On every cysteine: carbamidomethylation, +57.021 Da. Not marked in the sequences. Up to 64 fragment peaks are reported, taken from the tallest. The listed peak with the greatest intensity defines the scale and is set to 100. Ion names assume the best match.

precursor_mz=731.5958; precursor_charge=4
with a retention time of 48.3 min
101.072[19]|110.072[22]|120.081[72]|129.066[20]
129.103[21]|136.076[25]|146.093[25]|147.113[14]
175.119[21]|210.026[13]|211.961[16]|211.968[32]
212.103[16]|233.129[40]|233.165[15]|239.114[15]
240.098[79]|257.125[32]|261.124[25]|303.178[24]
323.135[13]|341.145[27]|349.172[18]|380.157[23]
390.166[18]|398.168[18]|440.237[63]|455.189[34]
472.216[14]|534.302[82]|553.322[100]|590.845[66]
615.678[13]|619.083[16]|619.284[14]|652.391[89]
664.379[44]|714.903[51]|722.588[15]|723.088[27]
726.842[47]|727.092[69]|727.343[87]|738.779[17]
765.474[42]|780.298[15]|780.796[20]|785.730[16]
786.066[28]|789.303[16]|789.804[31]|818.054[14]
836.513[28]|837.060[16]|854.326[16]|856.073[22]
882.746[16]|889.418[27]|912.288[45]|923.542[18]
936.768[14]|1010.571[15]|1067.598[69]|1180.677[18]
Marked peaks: 175.12 [y1] | 303.18 [y2] | 440.24 [y3] | 553.32 [y4] | 652.39 [y5] | 765.47 [y6] | 836.51 [y7] | 923.54 [y8] | 1010.57 [y9] | 1067.60 [y10] | 534.30 [y10^2] | 1180.68 [y11] | 590.85 [y11^2] | 664.38 [y12^2] | 714.90 [y13^2] | 727.09 [prec-H2O^4] | 727.34 [prec-NH3^4] | 233.13 [int. PY-CO] | 261.12 [int. PY] | 390.17 [int. PYE] | 101.07 [immonium Q] | 110.07 [immonium H] | 120.08 [immonium F] | 136.08 [immonium Y]
Proposed sequence: (ac)-GEKPYECEDCGKTFIGSSALVIHQR (0.90)
Chemical formula: C125H195N35O42S2
Intensity explained: 55%
Protein match: Zinc finger protein with KRAB and SCAN domains 4 (ZKSCAN4, Q969J2)
Organism: Homo sapiens
Observed mass: 2922.354 Da
Residues the ladder does not order: G1-K12

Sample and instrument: Origin (species): Homo sapiens. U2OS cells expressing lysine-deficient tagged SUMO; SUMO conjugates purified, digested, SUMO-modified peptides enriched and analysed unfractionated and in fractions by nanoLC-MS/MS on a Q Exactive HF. Recorded for this sample: strain: U2OS; material: cells; method: Q Exactive HF; fraction: F4. The fragmentation method was HCD.